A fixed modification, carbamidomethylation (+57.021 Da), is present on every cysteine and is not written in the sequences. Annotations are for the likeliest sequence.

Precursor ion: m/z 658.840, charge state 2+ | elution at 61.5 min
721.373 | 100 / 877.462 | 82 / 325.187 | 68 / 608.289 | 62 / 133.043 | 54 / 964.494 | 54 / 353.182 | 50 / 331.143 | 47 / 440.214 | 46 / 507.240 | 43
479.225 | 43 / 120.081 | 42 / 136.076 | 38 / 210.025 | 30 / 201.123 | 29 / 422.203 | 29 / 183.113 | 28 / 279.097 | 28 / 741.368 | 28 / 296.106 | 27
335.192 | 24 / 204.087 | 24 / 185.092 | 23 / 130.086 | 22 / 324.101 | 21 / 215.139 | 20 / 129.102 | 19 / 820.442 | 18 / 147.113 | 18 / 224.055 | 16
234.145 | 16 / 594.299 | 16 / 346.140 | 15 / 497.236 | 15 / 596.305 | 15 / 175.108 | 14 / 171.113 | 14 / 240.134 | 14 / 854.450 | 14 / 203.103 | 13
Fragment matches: y1 147.113, y2 234.145, y3 335.192, y5 507.240, y6 608.289, y7 721.373, y8 820.442, y9 877.462, y10 964.494, b4 353.182, b5 440.214, b6 497.236, b7 596.305, y1-H2O 129.102, y1-NH3 130.086, b5-H2O 422.203, b6-H2O 479.225, a4 325.187, int. LS-H2O 183.113, int. LS 201.123, int. LT 215.139
Best hit: [Gln->pyro-Glu]-QGALSGVLTGDTSK (99%)
Calculated monoisotopic mass: 1315.6620 Da | Cleavages seen: 9 of 13 | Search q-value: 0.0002 | Source protein: Dienelactone hydrolase domain-containing protein (PLOB_00000935, A0ABN8N3T4) | Position in protein: 15-28 | Taxon: Porites lobata | Observed mass: 1315.665 Da

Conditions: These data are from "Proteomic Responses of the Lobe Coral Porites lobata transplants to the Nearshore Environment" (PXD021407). In terms of species, the sample is from Porites lobata. Enzyme used for proteolysis: trypsin. MS2 spectra: HCD, acquired on Q Exactive.